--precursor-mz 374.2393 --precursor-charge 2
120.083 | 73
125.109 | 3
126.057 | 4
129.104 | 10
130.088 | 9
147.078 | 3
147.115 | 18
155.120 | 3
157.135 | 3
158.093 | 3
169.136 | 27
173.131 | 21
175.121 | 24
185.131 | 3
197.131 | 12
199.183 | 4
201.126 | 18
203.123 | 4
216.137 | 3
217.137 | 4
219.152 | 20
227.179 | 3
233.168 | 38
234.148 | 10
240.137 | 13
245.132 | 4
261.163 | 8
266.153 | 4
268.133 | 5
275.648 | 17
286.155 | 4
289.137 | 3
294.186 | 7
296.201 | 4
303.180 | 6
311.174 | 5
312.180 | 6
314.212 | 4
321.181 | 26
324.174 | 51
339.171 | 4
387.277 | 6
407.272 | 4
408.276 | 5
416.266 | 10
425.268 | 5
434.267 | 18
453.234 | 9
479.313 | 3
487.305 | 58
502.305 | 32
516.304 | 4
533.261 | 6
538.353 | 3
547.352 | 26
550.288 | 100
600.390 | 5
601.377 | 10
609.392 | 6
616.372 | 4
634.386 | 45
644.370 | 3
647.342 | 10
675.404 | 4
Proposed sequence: LSLLSSK - near certain
Mods: none
Chemical formula: C33H62N8O11
Monoisotopic mass: 746.4538 Da
Error: +13.7 ppm
Neutral mass: 746.464 Da
Peak identities:
mz,ion
129.104,y1-18
130.088,y1-17
147.115,y1
173.131,a2
201.126,b2
216.137,y2-18
234.148,y2
296.201,b3-18
314.212,b3
321.181,y3
434.267,y4
547.352,y5
616.372,y6-18
634.386,y6
Another precursor seems to contribute: FIALGAR [z=2] - y1 175.121, b2 261.163, y3 303.180, y4 416.266, y5 487.305, y6 600.390

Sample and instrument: Experimental condition: material: bacterial cells; medium: meat simulation medium; time: exponential growth phase. For digestion, trypsin was used. Peptides were fragmented with HCD and the spectra were recorded on Q Exactive HF-X.